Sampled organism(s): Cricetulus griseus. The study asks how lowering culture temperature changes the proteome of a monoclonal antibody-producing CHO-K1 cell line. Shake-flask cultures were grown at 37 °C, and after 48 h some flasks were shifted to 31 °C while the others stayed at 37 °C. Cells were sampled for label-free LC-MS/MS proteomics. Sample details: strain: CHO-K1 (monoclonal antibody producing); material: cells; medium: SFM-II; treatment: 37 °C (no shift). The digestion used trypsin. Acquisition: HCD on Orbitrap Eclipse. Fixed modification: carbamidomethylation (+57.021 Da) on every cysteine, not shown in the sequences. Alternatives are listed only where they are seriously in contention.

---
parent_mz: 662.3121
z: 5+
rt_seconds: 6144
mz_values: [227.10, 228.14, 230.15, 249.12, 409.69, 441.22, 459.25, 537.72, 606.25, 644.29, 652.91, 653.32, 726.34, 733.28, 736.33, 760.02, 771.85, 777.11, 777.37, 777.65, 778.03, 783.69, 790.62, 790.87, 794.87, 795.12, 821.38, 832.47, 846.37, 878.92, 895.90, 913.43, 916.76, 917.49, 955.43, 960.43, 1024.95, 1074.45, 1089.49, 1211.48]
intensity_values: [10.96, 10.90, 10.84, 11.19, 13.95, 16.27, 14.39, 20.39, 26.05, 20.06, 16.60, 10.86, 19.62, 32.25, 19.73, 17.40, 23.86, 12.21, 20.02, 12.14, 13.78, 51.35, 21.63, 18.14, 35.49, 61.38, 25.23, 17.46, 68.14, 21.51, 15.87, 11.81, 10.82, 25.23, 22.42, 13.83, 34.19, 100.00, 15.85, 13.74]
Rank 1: MADKDGDLIATKEEFTAFLHPEEYDYMK (prob. 0.90)
Molecular formula: C148H219N33O49S2; Explained intensity: 57%; Backbone bonds with an ion: 13 of 27; Observed mass: 3306.524 Da; Order not shown by the fragments: M1-D7, F15-T16, F18-L19, P21-D25, Y26-K28
Ions assigned:
1074.45: y8
846.37: b8
783.69: y19³⁺
1024.95: y16²⁺
733.28: b7
606.25: y9²⁺
821.38: y20³⁺
771.85: y12²⁺
537.72: y8²⁺
736.33: y11²⁺
726.34: y17³⁺
760.02: y18³⁺
441.22: y3
895.90: y14²⁺
960.43: y15²⁺
1211.48: y9
249.12: FT internal
227.10: PE internal
230.15: TK internal